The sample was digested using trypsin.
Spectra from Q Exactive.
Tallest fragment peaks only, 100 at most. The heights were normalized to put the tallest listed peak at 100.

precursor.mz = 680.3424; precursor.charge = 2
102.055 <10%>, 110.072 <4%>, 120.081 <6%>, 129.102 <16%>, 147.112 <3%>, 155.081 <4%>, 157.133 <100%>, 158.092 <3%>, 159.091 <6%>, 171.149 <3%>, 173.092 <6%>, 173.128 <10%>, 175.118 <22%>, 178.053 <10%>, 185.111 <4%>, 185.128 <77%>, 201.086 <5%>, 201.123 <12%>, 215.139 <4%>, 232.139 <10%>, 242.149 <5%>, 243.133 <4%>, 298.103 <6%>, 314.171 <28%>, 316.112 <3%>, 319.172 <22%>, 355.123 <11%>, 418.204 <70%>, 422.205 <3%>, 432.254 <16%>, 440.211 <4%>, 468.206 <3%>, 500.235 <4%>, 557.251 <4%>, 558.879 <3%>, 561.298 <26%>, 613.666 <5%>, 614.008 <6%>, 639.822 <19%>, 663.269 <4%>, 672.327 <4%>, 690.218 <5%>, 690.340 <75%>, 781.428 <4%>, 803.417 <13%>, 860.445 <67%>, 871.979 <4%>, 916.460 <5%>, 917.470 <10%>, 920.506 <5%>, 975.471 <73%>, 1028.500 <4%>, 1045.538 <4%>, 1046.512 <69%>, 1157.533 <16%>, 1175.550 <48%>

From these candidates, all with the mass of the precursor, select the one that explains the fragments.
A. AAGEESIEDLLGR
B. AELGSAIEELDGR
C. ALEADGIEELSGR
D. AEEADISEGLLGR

C, that is, ALEADGIEELSGR. b and y ions matched: 2 for A, 5 for B, 15 for C and 3 for D.

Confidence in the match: 0.99
Peak labels: 102.06 = Imm-E | 157.13 = a2 | 158.09 = y1-NH3 | 173.09 = int. EA-CO | 173.13 = int. LS-CO | 175.12 = y1 | 185.13 = b2 | 201.09 = int. EA | 201.12 = int. LS | 215.14 = int. LE-CO | 232.14 = y2 | 243.13 = int. LE | 298.10 = int. EAD-H2O | 314.17 = b3 | 316.11 = int. EAD | 319.17 = y3 | 432.25 = y4 | 500.24 = b5 | 557.25 = b6 | 561.30 = y5 | 672.33 = y6-H2O | 690.34 = y6 | 803.42 = y7 | 860.45 = y8 | 975.47 = y9 | 1028.50 = y10-H2O | 1046.51 = y10 | 1157.53 = y11-H2O | 1175.55 = y11